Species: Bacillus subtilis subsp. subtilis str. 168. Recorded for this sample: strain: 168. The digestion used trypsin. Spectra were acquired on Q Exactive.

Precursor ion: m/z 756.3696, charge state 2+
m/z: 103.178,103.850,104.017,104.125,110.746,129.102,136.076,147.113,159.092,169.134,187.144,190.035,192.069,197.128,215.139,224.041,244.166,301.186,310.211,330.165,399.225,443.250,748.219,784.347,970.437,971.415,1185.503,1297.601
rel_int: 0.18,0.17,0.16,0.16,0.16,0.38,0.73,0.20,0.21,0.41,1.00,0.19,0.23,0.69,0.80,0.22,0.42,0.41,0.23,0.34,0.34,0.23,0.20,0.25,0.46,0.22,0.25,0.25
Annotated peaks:
147.113: y1 +K
244.166: y2 +P
301.186: y3 +G
784.347: y8
1297.601: y12
215.139: b2 +LT
443.250: b4 +LD
129.102: y1-H2O
197.128: b2-H2O
310.211: b3-H2O
187.144: a2
330.165: TLD internal
159.092: W immonium
Peptide call: LTLDVWTDGSTGPK with a sodium ion in place of a proton (+21.982 Da) (unlocalised) (prob. 90%)